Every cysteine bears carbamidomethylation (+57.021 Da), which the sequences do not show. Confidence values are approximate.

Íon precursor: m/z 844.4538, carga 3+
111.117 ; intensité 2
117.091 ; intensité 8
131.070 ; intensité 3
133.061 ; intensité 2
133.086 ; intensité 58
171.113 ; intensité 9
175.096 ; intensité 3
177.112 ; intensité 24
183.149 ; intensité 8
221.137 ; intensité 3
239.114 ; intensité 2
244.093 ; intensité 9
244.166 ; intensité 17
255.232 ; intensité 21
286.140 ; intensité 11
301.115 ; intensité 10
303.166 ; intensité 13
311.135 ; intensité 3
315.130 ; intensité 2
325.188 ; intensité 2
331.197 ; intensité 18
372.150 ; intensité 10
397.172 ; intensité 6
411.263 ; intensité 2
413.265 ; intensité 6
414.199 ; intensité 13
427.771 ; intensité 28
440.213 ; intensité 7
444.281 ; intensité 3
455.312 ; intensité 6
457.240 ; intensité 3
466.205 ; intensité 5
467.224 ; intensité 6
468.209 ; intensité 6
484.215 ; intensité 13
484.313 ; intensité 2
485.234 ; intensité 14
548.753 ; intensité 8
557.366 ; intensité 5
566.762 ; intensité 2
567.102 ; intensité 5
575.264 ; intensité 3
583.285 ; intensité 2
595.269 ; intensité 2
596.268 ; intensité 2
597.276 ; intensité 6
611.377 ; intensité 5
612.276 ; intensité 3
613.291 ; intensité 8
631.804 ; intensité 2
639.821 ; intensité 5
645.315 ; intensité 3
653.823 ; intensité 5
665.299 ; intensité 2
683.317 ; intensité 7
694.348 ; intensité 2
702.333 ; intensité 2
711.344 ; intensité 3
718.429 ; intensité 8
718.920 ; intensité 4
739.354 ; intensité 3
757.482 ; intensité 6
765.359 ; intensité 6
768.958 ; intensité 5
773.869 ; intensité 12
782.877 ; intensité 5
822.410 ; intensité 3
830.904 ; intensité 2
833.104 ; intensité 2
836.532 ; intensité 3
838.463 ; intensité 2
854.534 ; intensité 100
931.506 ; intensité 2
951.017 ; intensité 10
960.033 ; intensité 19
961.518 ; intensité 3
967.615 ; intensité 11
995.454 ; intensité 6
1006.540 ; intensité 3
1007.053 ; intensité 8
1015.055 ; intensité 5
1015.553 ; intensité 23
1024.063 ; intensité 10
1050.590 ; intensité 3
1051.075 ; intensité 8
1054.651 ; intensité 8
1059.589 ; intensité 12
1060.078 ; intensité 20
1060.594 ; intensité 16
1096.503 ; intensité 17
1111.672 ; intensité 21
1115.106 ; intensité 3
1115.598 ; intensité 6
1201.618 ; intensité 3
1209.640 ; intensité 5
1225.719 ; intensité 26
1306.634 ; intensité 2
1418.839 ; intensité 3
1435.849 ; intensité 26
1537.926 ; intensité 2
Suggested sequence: LGDQAQGSTHTPINGSLPSLLLSPK - 99%
PTMs: none
Chemical formula: C110H183N31O37
Calculated monoisotopic mass: 2530.3391 Da
Precursor mass error: +0.2 ppm
Share of listed intensity explained: 64%
Neutral mass: 2530.340 Da
What each peak is: b2 at 171.113, internal-TH at 239.114, internal-DQ at 244.093, y2 at 244.166, b3 at 286.140, internal-GDQ at 301.115, internal-DQA at 315.130, internal-PIN at 325.188, y3 at 331.197, internal-GDQA at 372.150, b4-NH3 at 397.172, internal-LPSL at 411.263, b4 at 414.199, y8++ at 427.771, y4 at 444.281, a5 at 457.240, b5-H2O at 467.224, b5-NH3 at 468.209, y9++ at 484.313, b5 at 485.234, b11++ at 548.753, y5 at 557.366, b6-NH3 at 596.268, b12++ at 597.276, internal-PSLLLS at 611.377, b6 at 613.291, b13-NH3++ at 645.315, b13++ at 653.823, b14-NH3++ at 702.333, y14++ at 718.429, b15++ at 739.354, y7 at 757.482, y15++ at 768.958, b16-H2O++ at 773.869, b16++ at 782.877, b17-NH3++ at 830.904, y8 at 854.534, y19++ at 960.033, y9 at 967.615, b10 at 995.454, y20-H2O++ at 1015.055, y20-NH3++ at 1015.553, y20++ at 1024.063, y21-NH3++ at 1051.075, y10 at 1054.651, y21++ at 1059.589, b11 at 1096.503, y11 at 1111.672, y22-NH3++ at 1115.106, y22-NH3++ isotope at 1115.598, y24++ at 1209.640, y12 at 1225.719, b13 at 1306.634, y14 at 1435.849

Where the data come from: Sample: Homo sapiens. The spectra were recorded with HCD fragmentation.